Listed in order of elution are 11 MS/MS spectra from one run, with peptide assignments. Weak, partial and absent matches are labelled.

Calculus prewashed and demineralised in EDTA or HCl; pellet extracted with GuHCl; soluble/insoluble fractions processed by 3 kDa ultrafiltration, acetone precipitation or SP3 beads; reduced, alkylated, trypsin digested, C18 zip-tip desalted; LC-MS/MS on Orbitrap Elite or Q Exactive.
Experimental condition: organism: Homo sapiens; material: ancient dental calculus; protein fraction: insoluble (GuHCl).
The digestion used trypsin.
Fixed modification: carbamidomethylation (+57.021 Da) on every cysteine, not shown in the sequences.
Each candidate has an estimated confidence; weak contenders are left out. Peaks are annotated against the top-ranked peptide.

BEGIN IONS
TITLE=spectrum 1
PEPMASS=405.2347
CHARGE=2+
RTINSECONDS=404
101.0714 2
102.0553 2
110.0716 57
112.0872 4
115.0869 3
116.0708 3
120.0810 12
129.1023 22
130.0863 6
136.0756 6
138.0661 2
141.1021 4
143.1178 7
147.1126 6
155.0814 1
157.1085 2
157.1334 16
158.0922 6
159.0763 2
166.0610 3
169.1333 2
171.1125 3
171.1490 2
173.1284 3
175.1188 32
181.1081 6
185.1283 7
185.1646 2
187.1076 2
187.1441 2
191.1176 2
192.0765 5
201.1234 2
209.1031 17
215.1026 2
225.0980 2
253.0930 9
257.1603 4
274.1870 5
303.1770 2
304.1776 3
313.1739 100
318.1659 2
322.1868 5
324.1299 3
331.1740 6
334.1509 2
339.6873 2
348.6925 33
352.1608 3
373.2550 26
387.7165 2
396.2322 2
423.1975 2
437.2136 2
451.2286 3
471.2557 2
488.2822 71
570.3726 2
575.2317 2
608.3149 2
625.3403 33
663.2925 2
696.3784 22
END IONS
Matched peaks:
y1 175.1188
y2 274.1870
y3 373.2550
y4 488.2822
y5 625.3403
y5++ 313.1739
y6 696.3784
y6++ 348.6925
b2 185.1283
b3 322.1868
b4 437.2136
y1-H2O 157.1085
y1-NH3 158.0922
y2-NH3 257.1603
y4-NH3 471.2557
y5-NH3 608.3149
y6-H2O++ 339.6873
b3-H2O 304.1776
a2 157.1334
p-H2O++ 396.2322
int AH-CO 181.1081
int DV-CO 187.1076
int AH 209.1031
int DV 215.1026
int HD-CO 225.0980
int HD 253.0930
int AHD 324.1299
int HDV 352.1608
int AHDV 423.1975
int HDVV 451.2286
imm. H 110.0716
imm. R-NH3 112.0872
Ranking:
1) IAHDVVR (95%)

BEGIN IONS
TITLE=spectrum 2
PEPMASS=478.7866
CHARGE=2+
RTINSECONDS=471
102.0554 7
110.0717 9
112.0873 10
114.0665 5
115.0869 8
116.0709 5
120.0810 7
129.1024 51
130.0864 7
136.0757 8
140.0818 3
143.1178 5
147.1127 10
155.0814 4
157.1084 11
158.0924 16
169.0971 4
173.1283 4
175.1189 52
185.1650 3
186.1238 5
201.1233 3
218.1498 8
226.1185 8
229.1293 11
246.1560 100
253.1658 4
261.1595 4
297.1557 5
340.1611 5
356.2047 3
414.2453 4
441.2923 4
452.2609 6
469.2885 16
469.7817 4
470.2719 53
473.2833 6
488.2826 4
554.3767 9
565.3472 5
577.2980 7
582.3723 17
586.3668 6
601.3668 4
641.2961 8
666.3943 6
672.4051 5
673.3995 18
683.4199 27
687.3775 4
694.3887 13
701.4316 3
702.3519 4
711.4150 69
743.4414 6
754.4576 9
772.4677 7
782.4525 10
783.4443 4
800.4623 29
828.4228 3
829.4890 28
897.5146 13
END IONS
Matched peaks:
y1 175.1189
y2 246.1560
y4 488.2826
y5 601.3668
y6 672.4051
y7 743.4414
y8 800.4623
b4 356.2047
b5 469.2885
b6 582.3723
b7 711.4150
b8 782.4525
y1-H2O 157.1084
y1-NH3 158.0924
y2-NH3 229.1293
b5-NH3 452.2609
b6-NH3 565.3472
b7-NH3 694.3887
a5 441.2923
a6 554.3767
a7 683.4199
a8 754.4576
p-H2O++ 469.7817
p-NH3++ 470.2719
imm. E 102.0554
imm. R-NH3 112.0873
Ranking:
1) RGAAIIEAR (99%)

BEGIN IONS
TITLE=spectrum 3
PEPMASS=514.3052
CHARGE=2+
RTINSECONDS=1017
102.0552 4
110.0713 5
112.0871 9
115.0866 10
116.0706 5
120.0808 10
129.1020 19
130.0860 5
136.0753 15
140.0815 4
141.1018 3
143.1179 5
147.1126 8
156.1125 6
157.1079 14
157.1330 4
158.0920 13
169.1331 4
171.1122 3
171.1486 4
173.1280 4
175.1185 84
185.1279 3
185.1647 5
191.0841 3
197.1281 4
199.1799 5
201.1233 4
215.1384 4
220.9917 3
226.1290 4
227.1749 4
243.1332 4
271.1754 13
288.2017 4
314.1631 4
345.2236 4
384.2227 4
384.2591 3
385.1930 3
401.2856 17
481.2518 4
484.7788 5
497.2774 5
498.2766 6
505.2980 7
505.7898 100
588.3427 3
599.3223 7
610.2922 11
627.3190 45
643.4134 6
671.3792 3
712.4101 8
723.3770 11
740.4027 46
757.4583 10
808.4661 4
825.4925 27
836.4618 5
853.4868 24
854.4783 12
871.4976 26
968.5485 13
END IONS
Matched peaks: none
Ranking: no reliable match

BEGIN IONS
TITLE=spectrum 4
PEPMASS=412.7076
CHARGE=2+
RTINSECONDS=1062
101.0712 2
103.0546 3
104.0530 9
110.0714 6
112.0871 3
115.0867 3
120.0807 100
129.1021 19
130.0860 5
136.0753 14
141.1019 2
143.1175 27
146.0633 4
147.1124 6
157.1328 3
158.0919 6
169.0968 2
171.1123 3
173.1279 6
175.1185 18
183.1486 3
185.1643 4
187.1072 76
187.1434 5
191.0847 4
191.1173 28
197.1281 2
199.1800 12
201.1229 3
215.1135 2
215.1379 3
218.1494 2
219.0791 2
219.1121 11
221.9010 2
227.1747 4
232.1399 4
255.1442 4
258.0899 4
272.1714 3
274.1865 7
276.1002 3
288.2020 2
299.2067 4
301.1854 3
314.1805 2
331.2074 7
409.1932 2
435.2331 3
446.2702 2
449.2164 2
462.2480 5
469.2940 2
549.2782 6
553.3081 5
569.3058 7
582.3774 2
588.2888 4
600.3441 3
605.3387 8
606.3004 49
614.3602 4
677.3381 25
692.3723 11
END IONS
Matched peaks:
y1 175.1185
y2 232.1399
y3 331.2074
y4 462.2480
y5 549.2782
y6 606.3004
y7 677.3381
b2 219.1121
y1-NH3 158.0919
y2-NH3 215.1135
y3-NH3 314.1805
y6-H2O 588.2888
a2 191.1173
int SM-CO 191.0847
int SM 219.0791
int GSM-H2O 258.0899
int GSM 276.1002
imm. M 104.0530
imm. R-NH3 112.0871
imm. F 120.0807
Ranking:
1) FAGSMVGR (99%)

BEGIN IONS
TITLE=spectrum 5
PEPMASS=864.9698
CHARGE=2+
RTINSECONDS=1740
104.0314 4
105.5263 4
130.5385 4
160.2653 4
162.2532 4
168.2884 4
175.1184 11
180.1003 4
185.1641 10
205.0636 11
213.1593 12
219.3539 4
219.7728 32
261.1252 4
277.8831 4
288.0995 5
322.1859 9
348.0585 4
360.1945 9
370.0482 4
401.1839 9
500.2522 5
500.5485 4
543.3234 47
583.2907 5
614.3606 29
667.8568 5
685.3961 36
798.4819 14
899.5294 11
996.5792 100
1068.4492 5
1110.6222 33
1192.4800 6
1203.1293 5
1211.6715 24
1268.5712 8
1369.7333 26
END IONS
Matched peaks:
y1 175.1184
y5 543.3234
y6 614.3606
y7 685.3961
y8 798.4819
y9 899.5294
y10 996.5792
y11 1110.6222
y12 1211.6715
y14 1369.7333
b2 213.1593
b3 360.1945
b5-H2O 500.2522
a2 185.1641
int M[Oxidation]G 205.0636
int LM[Oxidation] 261.1252
Ranking:
1) VLM[Oxidation]GTTNPTLAAPGTIR (99%)

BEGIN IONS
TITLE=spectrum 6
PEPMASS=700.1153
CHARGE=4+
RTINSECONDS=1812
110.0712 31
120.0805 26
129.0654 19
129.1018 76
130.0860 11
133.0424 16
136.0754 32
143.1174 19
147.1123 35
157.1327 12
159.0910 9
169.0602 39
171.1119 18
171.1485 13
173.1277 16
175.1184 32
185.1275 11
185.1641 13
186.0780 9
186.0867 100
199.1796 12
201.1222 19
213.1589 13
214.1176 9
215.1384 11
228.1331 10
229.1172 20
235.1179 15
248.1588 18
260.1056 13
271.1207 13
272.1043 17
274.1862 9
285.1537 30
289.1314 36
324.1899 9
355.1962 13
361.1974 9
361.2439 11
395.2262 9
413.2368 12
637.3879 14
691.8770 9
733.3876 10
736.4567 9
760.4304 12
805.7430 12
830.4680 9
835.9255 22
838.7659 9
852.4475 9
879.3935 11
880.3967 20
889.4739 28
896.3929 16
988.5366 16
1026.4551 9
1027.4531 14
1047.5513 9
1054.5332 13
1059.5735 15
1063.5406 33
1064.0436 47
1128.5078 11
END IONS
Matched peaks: none
Ranking: no confident match

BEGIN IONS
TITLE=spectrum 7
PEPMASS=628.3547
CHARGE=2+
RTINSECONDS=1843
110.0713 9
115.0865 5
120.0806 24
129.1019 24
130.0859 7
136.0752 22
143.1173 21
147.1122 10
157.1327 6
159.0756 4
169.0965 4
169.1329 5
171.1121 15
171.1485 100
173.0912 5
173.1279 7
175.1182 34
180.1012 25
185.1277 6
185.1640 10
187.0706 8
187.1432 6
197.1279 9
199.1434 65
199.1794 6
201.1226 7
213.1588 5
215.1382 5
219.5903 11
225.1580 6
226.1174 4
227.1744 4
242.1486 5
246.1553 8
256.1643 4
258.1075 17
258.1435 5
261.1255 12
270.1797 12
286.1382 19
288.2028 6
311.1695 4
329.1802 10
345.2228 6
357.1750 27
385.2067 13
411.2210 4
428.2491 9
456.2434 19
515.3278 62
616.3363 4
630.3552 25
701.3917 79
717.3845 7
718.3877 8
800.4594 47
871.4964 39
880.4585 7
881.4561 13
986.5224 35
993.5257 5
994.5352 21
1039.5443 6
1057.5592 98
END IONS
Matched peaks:
y1 175.1182
y2 246.1553
y8 800.4594
y9 871.4964
y10 986.5224
y11 1057.5592
b2 199.1434
b3 270.1797
b4 385.2067
b5 456.2434
y11-H2O 1039.5443
a2 171.1485
a5 428.2491
int VA-CO 143.1173
int LA-CO 157.1327
int AD-CO 159.0756
int VA 171.1121
int LA 185.1277
int AD 187.0706
int LL-CO 199.1794
int LL 227.1744
int ADA 258.1075
int VAD 286.1382
int VADA 357.1750
Ranking:
1) VVADAAAEGLLAR (90%)

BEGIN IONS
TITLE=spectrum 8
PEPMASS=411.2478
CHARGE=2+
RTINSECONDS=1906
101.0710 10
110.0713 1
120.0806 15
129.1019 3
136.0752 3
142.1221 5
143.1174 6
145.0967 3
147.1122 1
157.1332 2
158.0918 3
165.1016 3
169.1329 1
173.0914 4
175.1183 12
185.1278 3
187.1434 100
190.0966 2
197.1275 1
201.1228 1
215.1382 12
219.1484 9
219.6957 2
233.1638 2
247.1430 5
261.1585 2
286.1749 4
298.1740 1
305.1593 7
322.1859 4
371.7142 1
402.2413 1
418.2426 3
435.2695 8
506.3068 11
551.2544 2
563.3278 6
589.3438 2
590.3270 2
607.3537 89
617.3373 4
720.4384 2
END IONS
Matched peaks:
y1 175.1183
y4 506.3068
y5 607.3537
y6 720.4384
b2 215.1382
y1-NH3 158.0918
y5-H2O 589.3438
y5-NH3 590.3270
b2-H2O 197.1275
b3-H2O 298.1740
a2 187.1434
p-H2O++ 402.2413
int AL-CO 157.1332
int AL 185.1278
imm. F 120.0806
Ranking:
1) TLTFALR (70%)
2) TLTAFLR (5%)
Two adjacent residues could be the other way round.

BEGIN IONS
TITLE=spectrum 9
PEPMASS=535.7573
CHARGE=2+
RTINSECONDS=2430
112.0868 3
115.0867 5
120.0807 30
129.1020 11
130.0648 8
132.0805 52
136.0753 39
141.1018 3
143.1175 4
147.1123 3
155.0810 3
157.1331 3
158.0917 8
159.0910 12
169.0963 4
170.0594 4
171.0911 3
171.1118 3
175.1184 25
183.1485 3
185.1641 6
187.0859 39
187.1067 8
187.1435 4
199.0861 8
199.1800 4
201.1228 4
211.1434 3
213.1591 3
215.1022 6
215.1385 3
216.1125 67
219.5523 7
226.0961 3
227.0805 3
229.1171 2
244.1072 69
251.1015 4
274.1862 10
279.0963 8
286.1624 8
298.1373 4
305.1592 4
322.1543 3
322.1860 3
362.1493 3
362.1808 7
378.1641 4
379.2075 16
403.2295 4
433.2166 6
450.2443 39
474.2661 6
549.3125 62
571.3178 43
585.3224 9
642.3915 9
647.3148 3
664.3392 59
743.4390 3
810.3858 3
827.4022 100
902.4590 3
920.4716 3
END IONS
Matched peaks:
y1 175.1184
y2 322.1860
y3 379.2075
y4 450.2443
y5 549.3125
y6 664.3392
y7 827.4022
b2 244.1072
y1-NH3 158.0917
y2-NH3 305.1592
y3-NH3 362.1808
y4-NH3 433.2166
y6-NH3 647.3148
b2-H2O 226.0961
a2 216.1125
int VA-CO 143.1175
int VA 171.1118
int DV-CO 187.1067
int DV 215.1022
int YD-CO 251.1015
int YD 279.0963
int YDV 378.1641
imm. R-NH3 112.0868
imm. F 120.0807
imm. Y 136.0753
imm. W 159.0910
Ranking:
1) GWYDVAGFR (99%)

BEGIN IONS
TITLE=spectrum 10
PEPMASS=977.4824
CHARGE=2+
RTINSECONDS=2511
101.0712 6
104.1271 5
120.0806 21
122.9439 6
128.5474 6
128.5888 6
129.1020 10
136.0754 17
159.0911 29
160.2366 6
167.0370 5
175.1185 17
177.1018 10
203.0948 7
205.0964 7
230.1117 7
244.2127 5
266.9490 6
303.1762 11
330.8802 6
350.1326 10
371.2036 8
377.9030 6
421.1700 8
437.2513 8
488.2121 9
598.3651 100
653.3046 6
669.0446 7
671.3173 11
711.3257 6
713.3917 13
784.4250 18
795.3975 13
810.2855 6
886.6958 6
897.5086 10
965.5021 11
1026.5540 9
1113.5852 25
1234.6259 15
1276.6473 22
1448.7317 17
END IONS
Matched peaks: none
Ranking: unknown

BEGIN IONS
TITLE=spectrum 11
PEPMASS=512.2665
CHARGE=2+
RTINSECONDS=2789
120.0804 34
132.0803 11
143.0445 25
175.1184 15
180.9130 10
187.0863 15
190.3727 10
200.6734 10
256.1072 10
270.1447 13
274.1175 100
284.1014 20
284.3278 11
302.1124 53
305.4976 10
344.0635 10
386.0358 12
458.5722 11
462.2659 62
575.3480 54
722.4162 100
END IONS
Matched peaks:
y1 175.1184
y4 462.2659
y5 575.3480
y6 722.4162
b2 302.1124
b2-H2O 284.1014
a2 274.1175
imm. F 120.0804
Ranking:
1) DWFLSSLR (85%)